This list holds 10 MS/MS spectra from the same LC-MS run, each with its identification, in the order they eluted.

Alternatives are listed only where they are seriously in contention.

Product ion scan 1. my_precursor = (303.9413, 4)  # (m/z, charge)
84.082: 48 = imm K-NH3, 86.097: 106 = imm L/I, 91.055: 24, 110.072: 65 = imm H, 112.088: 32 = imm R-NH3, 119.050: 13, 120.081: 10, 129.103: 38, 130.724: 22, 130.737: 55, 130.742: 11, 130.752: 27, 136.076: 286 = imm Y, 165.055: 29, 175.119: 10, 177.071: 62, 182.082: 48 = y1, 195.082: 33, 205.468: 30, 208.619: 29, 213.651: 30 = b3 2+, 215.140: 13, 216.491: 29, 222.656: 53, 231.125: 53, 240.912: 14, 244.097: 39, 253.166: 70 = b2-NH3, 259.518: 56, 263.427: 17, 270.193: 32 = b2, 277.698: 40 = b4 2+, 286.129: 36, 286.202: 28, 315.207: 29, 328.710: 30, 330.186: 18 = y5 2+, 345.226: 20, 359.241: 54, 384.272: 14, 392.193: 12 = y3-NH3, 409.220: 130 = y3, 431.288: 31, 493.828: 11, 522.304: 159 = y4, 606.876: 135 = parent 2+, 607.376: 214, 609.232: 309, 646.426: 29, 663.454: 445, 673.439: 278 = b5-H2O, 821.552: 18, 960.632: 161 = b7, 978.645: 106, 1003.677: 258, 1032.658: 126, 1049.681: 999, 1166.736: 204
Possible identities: {"RLRKHLRAY": "very strong, 99%"}
Precursor mass error: -0.2 ppm; Protein's organism: Homo sapiens

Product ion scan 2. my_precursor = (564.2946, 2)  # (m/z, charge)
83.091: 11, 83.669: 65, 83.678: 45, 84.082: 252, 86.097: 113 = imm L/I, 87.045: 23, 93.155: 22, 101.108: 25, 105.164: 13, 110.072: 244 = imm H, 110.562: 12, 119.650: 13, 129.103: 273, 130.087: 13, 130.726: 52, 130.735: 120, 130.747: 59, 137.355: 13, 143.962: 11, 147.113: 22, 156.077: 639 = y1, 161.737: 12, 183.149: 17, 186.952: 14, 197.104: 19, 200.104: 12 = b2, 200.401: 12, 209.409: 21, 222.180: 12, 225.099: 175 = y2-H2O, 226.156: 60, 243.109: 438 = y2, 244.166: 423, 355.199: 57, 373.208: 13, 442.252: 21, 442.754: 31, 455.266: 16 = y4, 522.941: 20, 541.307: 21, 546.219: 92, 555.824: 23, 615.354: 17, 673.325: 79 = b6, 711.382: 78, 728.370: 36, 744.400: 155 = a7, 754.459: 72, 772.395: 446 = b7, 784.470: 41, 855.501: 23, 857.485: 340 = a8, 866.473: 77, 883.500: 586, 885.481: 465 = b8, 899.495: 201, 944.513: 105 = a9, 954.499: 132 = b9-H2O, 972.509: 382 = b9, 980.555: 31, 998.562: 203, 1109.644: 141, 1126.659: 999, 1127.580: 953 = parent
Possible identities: {"AQRDTTVISH": "strong, 95%"}
Precursor mass error: +1.4 ppm; Protein's organism: Homo sapiens
Likely interfering peptide: KVDGRVVEPK (2+, m/z 563.83): 147.113 is y1, 244.166 is y2, 373.208 is y3, 754.459 is b7, 784.470 is y7, 883.500 is b8, 899.495 is y8, 980.555 is b9, 998.562 is y9

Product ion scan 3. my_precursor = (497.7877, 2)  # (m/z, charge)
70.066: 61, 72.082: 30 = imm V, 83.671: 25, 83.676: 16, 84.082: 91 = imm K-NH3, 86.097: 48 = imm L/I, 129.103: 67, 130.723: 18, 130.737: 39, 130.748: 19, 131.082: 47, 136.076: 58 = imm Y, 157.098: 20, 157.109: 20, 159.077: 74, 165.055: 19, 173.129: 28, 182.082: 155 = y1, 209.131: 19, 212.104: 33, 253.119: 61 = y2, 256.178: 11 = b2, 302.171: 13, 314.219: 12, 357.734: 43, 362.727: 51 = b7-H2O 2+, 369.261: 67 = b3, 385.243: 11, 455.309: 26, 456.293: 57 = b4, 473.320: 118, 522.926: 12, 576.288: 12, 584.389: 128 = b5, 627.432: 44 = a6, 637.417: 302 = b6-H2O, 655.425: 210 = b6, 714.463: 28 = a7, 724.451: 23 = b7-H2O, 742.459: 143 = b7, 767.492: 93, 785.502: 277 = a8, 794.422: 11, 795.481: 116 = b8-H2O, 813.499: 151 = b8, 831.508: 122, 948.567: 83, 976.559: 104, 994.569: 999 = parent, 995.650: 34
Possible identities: {"RVISKASAY": "very strong, 99%"}
Precursor mass error: +0.1 ppm; Protein's organism: Homo sapiens

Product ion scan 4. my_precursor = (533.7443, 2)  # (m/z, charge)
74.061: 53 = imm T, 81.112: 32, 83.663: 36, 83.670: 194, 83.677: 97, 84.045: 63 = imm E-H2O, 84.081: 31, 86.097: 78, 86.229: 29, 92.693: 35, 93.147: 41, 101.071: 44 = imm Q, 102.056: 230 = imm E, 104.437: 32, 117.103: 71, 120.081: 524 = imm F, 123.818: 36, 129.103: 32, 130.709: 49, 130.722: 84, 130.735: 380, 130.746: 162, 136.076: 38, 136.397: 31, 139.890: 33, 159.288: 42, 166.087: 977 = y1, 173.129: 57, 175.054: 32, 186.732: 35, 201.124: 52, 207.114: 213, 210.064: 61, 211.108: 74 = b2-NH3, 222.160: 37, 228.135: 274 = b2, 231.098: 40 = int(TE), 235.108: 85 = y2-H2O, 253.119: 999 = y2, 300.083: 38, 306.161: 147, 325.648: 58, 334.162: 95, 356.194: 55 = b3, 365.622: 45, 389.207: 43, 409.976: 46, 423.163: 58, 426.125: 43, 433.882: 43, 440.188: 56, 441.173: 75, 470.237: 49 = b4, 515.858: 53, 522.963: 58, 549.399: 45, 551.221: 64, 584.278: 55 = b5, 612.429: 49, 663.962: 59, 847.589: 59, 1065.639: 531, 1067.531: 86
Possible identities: {"VQQNNTESF": "very strong, 99%"}
Precursor mass error: +1.3 ppm; Protein's organism: Homo sapiens

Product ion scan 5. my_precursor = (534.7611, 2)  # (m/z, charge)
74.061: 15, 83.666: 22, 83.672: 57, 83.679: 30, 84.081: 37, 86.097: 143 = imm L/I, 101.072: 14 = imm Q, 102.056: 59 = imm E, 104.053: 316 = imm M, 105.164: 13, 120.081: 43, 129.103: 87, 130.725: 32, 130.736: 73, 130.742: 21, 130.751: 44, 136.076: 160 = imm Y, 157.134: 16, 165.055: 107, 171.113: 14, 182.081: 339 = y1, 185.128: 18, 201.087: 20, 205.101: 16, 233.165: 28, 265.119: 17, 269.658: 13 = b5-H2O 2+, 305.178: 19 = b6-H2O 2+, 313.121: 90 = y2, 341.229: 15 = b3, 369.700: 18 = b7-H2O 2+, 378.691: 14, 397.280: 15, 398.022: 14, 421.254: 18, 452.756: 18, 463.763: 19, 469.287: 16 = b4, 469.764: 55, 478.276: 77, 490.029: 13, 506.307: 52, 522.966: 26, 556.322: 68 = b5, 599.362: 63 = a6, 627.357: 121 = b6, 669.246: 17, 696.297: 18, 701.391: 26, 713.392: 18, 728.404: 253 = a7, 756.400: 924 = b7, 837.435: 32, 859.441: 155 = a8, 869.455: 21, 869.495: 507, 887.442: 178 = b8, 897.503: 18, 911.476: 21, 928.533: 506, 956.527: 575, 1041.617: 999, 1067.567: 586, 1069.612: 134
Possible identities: {"RLAQSAEMY": "very strong, 99%"}
Precursor mass error: +0.6 ppm; Protein's organism: Homo sapiens

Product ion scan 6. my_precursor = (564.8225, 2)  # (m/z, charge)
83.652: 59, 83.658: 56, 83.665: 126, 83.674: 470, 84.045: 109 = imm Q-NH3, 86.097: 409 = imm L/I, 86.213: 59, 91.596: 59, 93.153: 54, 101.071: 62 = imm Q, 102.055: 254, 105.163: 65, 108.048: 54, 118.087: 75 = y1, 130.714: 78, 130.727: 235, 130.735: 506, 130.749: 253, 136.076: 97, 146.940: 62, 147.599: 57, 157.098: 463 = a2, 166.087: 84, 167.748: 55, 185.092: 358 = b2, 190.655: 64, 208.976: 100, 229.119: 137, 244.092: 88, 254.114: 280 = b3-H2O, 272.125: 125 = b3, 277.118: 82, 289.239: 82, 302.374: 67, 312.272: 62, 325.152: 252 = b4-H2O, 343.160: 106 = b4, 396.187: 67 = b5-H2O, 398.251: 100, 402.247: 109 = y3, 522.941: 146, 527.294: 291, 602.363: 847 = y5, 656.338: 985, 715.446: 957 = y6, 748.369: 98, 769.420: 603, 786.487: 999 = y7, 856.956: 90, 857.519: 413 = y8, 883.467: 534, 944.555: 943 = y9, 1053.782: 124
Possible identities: {"SPSAAITVQRV": "very strong, 99%"}
Precursor mass error: +0.5 ppm; Protein's organism: Homo sapiens

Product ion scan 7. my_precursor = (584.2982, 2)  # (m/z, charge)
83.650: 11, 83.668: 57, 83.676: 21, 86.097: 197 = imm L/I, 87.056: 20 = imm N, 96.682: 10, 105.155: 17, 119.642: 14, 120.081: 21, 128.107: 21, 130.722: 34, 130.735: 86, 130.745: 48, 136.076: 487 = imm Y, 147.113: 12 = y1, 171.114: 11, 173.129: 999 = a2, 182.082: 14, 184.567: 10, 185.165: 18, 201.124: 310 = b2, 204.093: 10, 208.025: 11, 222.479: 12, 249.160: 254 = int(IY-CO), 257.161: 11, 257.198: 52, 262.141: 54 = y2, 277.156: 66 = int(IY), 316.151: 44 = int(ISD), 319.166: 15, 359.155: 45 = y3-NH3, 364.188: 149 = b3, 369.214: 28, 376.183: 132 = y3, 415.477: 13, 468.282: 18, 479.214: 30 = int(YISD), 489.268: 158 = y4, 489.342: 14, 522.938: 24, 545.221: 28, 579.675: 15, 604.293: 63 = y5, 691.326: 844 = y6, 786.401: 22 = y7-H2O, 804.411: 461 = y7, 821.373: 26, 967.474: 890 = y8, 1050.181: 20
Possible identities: {"SIYISDLNDK": "very strong, 99%"}
Precursor mass error: -0.1 ppm; Protein's organism: Homo sapiens

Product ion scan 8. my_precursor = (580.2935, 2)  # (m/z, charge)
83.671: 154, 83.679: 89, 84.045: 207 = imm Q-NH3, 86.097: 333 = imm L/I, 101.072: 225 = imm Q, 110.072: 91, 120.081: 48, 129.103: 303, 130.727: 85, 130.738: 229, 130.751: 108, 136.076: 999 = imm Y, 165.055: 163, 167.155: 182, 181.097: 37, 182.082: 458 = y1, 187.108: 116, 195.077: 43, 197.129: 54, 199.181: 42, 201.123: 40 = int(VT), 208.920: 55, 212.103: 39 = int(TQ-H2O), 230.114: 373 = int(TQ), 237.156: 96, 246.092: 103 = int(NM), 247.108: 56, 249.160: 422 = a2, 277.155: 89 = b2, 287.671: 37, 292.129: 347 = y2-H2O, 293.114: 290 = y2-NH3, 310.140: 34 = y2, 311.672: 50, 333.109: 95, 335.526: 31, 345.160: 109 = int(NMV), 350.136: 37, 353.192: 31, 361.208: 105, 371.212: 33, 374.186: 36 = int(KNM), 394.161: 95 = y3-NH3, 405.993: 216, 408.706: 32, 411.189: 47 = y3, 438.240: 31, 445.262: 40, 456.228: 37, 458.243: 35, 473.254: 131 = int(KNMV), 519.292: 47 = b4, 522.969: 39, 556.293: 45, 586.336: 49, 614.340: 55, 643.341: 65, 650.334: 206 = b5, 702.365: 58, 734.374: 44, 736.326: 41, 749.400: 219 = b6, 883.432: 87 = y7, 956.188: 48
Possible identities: {"YLKNMVTQY": "very strong, 99%"}
Precursor mass error: -1.6 ppm; Protein's organism: Homo sapiens

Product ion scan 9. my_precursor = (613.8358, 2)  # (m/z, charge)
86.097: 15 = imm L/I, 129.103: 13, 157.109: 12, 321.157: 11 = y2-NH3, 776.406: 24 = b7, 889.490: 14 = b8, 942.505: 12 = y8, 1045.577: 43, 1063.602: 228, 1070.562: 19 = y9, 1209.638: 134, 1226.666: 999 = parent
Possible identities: {"RQAGLSYIRY": "strong, 90%"}
Precursor mass error: +0.2 ppm

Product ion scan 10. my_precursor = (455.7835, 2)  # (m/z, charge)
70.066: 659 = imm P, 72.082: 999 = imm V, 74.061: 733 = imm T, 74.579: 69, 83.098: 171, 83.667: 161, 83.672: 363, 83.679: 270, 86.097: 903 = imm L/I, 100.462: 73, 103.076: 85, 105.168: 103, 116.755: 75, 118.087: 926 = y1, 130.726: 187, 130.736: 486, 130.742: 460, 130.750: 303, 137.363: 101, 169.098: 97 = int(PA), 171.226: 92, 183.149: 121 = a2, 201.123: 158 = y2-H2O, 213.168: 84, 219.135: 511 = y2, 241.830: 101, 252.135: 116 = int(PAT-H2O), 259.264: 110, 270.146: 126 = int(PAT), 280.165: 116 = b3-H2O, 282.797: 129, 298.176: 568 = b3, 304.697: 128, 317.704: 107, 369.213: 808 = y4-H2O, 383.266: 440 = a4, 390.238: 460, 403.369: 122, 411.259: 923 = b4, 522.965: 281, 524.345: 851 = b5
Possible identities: {"IPSLLPATV": "very strong, 98%"}
Precursor mass error: -1.2 ppm; Protein's organism: Homo sapiens

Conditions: organism=Homo sapiens. Survey of the MHC class I immunopeptidome of primary high-grade serous ovarian cancer tumors to find tumor-specific antigens, including those from non-exonic and aberrantly expressed sequences. Each tumor was analysed separately, with some tumors injected twice; there are no treatment or control groups. Recorded for this sample: material: ovarian tumor tissue; clinical group: high-grade serous ovarian carcinoma; extract: MHC class I immunoprecipitated peptides (W6/32). The analysis was done without digesting the sample with a protease. Spectrometer: Q Exactive HF.